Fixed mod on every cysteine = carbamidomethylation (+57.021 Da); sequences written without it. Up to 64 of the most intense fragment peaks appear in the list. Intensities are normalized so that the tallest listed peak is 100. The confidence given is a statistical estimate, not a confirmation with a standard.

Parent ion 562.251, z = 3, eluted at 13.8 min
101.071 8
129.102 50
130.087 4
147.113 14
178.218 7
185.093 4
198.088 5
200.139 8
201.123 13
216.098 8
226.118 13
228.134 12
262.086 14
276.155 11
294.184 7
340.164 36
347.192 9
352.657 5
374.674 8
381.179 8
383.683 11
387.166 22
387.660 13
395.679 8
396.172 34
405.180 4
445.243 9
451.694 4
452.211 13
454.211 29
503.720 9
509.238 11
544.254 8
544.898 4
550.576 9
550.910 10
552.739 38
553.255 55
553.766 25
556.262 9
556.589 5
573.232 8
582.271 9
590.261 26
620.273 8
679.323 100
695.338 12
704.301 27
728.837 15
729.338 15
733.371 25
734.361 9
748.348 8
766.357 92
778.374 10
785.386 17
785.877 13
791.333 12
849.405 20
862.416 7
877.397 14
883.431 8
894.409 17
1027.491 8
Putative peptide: KM[Oxidation]EGQNSQSPQCFK [99%]
Modifications: oxidation on M2
Backbone bonds with an ion: 10 of 13
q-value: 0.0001
Stretches of unproven order: K1-E3, G4-Q5
Annotated peaks:
Imm-Q: 101.07
y1-H2O: 129.10
y1-NH3: 130.09
y1: 147.11
int SP: 185.09
int SQ-H2O: 198.09
int SQ: 216.10
int PQ: 226.12
y2: 294.18
y5²⁺: 340.16
b6²⁺: 352.66
y6-H2O²⁺: 374.67
y6²⁺: 383.68
b3-H2O: 387.17
b7-NH3²⁺: 387.66
b7²⁺: 396.17
b3: 405.18
b8-NH3²⁺: 451.69
y3: 454.21
b9²⁺: 503.72
b5-NH3: 573.23
y4: 582.27
b5: 590.26
y5: 679.32
b6: 704.30
y6-H2O: 748.35
y6: 766.36
b7: 791.33
y7-NH3: 877.40
y7: 894.41

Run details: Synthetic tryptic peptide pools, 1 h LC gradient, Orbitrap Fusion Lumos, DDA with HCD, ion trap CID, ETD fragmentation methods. Sample details: run type: standard; material: synthetic tryptic peptide pool. Peptides were fragmented with HCD. No biological sample was used; the peptides were synthesised.